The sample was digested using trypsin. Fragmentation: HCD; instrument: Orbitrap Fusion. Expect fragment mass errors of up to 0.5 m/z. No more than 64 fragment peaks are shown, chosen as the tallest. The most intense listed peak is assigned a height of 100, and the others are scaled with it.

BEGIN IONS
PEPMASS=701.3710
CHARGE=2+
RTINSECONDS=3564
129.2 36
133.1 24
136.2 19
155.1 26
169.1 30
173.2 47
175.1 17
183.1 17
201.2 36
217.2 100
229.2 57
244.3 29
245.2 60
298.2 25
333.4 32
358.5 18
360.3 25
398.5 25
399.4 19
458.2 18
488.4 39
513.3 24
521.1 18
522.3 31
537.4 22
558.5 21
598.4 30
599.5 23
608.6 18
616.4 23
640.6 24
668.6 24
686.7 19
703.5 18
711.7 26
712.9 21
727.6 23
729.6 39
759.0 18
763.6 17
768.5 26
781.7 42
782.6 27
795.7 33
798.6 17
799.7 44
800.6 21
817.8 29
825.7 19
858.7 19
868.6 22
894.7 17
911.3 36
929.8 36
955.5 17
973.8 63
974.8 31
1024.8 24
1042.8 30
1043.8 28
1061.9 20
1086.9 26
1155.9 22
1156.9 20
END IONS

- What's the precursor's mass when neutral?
  Taking the proton mass 1.00728 off the m/z and then multiplying by 2 gives 1400.727 Da.

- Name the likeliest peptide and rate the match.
  MLDQKLEDISLP (0.99)

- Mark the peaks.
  {"229.2": "y2", "458.2": "y8^2", "1042.8": "y9", "522.3": "y9^2", "245.2": "b2", "360.3": "b3", "488.4": "b4", "616.4": "b5", "729.6": "b6", "858.7": "b7", "973.8": "b8", "1086.9": "b9", "768.5": "y7-H2O", "598.4": "b5-H2O", "711.7": "b6-H2O", "955.5": "b8-H2O", "1155.9": "b10-H2O", "217.2": "a2", "974.8": "b8 13C", "1156.9": "b10-H2O 13C"}